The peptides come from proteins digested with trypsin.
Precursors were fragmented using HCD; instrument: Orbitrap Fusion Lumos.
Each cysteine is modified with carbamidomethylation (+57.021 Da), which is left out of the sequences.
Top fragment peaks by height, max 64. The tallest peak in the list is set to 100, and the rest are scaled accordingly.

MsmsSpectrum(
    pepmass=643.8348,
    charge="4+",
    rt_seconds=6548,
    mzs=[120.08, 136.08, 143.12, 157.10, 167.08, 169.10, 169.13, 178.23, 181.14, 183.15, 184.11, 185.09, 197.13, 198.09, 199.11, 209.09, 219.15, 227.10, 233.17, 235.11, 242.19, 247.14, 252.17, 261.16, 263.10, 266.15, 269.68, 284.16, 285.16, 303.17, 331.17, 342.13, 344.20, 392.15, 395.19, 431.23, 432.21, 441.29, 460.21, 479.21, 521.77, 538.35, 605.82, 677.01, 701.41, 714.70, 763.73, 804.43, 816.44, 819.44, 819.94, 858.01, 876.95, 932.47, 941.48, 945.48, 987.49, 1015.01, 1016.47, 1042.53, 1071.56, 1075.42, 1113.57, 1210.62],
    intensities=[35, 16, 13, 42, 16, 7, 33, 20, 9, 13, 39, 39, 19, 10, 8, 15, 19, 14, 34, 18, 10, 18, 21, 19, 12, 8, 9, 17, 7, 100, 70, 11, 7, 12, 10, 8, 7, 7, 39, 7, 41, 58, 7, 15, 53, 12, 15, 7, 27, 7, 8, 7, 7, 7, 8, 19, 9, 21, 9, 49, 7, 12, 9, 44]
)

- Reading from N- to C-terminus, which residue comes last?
  The residue is arginine (R).

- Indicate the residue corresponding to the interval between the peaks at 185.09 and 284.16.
  Subtraction gives 99.07, which matches the residue mass of valine (V) (99.07).

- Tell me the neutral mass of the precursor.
  2571.310 Da, from (m/z − 1.00728) × 4.

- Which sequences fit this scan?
  SPVFLFEDHTGK(+4.03)PAPEDYPLFR(+6.02) (confidence 0.99)

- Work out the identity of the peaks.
  181.14 y1
441.29 y3
538.35 y4
269.68 y4++
701.41 y5
816.44 y6
945.48 y7
1042.53 y8
521.77 y8++
1113.57 y9
1210.62 y10
605.82 y10++
819.44 y14++
876.95 y15++
941.48 y16++
1015.01 y17++
677.01 y17+++
1071.56 y18++
714.70 y18+++
763.73 y19+++
185.09 b2
284.16 b3
431.23 b4
261.16 y4-NH3++
932.47 y16-H2O++
167.08 b2-H2O
266.15 b3-H2O
157.10 a2
169.10 int PA
169.13 int PV-CO
197.13 int PV
199.11 int PE-CO
209.09 int PE-H2O
219.15 int VF-CO
227.10 int PE
247.14 int VF
342.13 int PED
344.20 int PVF
392.15 int FED
395.19 int PAPE
120.08 Imm-F
136.08 Imm-Y
819.94 y14++ M+1